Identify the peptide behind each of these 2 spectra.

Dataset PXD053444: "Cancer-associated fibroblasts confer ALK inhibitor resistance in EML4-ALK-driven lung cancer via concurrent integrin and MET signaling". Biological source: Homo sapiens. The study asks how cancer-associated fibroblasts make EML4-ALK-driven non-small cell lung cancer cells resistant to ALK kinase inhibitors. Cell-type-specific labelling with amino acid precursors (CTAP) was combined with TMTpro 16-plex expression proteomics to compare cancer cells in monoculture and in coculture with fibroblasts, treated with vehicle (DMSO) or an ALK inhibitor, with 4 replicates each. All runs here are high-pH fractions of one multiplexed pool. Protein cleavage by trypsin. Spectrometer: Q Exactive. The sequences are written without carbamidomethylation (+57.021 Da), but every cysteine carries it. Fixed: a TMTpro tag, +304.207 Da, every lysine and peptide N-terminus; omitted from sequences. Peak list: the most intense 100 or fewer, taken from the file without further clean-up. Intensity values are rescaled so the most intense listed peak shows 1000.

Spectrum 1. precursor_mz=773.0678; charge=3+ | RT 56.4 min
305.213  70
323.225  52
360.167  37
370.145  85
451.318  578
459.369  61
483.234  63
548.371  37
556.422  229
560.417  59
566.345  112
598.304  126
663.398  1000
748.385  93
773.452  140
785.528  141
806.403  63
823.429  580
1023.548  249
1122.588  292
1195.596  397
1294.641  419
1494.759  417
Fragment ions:
y1+	451.318
y2+	566.345
y3+	663.398
y4+	823.429
y6+	1122.588
y8+	1294.641
b6+	1023.548
b8+	1195.596
b8++	598.304
b10+	1494.759
y4-NH3+	806.403
cleaved tag	305.213
Best candidate: NFRVSDGDWICPDK
Match probability: 0.90
Formula: C90[13C]14H159N23[15N]4O30S | Mass error: -0.1 ppm | Backbone bonds with an ion: 6 of 13 | Protein: Zinc finger Ran-binding domain-containing protein 2 (ZRANB2, O95218) | Species: Homo sapiens | Neutral mass: 2316.182 Da

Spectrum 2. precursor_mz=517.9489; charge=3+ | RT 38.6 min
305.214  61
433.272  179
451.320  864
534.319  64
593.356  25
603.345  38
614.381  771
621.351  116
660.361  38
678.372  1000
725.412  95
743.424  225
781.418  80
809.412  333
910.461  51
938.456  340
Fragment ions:
y1+	451.320
y2+	614.381
y3+	743.424
b1+	433.272
b2+	534.319
b3+	621.351
b4+	678.372
b5+	809.412
b6+	938.456
y3-H2O+	725.412
b3-H2O+	603.345
b4-H2O+	660.361
a3+	593.356
a5+	781.418
a6+	910.461
cleaved tag	305.214
Best candidate: QTSGMEYK
Match probability: 0.99
Formula: C55[13C]14H112N12[15N]4O21S | Mass error: -0.7 ppm | Backbone bonds with an ion: 7 of 7 | Protein: Calnexin (CANX, P27824) | Species: Homo sapiens | Neutral mass: 1550.825 Da